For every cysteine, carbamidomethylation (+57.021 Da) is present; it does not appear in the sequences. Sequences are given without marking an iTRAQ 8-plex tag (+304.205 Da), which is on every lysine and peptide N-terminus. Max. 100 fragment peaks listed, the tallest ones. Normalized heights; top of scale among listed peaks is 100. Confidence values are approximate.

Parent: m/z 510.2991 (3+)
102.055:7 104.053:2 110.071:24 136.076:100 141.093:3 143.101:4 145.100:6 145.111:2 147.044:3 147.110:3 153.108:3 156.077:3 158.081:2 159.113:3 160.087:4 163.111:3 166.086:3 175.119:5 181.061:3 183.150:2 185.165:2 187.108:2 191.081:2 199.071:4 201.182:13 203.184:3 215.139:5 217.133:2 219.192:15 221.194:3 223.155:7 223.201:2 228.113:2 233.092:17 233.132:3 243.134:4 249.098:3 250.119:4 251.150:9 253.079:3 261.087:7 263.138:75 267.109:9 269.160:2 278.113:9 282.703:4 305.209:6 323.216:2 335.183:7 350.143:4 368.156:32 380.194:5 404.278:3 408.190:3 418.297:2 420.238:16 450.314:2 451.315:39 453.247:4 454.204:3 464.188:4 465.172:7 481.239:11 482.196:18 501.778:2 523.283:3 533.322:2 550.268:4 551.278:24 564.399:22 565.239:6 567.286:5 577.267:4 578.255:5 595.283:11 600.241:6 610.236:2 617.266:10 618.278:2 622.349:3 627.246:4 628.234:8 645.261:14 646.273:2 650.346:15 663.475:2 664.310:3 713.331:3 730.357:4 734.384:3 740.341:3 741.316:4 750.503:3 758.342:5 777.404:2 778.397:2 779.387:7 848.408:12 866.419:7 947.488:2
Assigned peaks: E immonium (102.055), M immonium (104.053), y2++ (282.703), tag ion (305.209), b1 (420.238), y1 (451.315), a2 (523.283), b2 (551.278), y2 (564.399), a3 (622.349), b3 (650.346), y4 (750.503), b4 (779.387), b5-H2O (848.408), b5 (866.419)
Proposed sequence: DMVESVIK
P(correct): 0.99
Other candidates: none
Mods: only the fixed ones
Bonds covered: 7 of 7
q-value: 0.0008
Source protein: Thioredoxin domain-containing protein (C7M84_000781, A0A3R7MFR1)
Location: 275-282
Measured neutral mass: 1527.875 Da
Order not fixed by the main ion series: none

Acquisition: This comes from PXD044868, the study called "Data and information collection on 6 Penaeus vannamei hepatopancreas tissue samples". Taxon: Penaeus vannamei. Experimental condition: material: hepatopancreas; treatment: white spot syndrome virus infection; time: 12 h post infection. The proteins were cleaved with trypsin. Source instrument: Q Exactive HF.